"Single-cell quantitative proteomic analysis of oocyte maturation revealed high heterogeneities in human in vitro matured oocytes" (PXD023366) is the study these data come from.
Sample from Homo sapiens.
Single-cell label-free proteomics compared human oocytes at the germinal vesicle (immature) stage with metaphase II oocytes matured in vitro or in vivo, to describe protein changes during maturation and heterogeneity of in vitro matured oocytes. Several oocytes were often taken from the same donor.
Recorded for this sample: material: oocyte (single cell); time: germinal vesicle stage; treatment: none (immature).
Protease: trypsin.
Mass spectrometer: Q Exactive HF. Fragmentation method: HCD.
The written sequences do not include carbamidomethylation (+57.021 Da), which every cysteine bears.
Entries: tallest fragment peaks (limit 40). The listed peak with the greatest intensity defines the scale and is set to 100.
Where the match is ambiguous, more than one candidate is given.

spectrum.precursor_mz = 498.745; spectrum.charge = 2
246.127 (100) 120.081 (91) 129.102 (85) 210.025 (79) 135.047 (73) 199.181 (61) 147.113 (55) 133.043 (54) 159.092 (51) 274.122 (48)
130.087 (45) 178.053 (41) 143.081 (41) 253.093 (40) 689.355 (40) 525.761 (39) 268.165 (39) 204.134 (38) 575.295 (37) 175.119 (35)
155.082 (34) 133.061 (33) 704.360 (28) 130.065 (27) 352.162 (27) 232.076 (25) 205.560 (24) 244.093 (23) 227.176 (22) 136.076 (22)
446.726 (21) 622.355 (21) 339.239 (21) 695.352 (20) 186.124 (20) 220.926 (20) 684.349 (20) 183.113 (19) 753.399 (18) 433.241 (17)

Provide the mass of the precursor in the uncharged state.
The expression (m/z − 1.00728) × 2 evaluates to 995.475 Da.

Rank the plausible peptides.
DQMASFLGK (99%)

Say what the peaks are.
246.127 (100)[unknown] 120.081 (91)[imm F] 129.102 (85)[y1-H2O] 210.025 (79)[unknown] 135.047 (73)[unknown] 199.181 (61)[unknown] 147.113 (55)[y1] 133.043 (54)[unknown] 159.092 (51)[unknown] 274.122 (48)[unknown]
130.087 (45)[y1-NH3] 178.053 (41)[unknown] 143.081 (41)[unknown] 253.093 (40)[unknown] 689.355 (40)[unknown] 525.761 (39)[unknown] 268.165 (39)[unknown] 204.134 (38)[y2] 575.295 (37)[unknown] 175.119 (35)[unknown]
155.082 (34)[unknown] 133.061 (33)[unknown] 704.360 (28)[unknown] 130.065 (27)[unknown] 352.162 (27)[unknown] 232.076 (25)[unknown] 205.560 (24)[unknown] 244.093 (23)[b2] 227.176 (22)[unknown] 136.076 (22)[unknown]
446.726 (21)[unknown] 622.355 (21)[y6] 339.239 (21)[unknown] 695.352 (20)[unknown] 186.124 (20)[y2-H2O] 220.926 (20)[unknown] 684.349 (20)[unknown] 183.113 (19)[unknown] 753.399 (18)[y7] 433.241 (17)[unknown]

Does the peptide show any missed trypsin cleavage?
No site was missed.

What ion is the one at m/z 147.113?
m/z 147.113 is labelled y1, which refers to the last residue (K), charge 1+.

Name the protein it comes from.
Isoform 4 of Mitochondrial adenyl nucleotide antiporter SLC25A25 (SLC25A25, Q6KCM7-4), residues 39 to 47.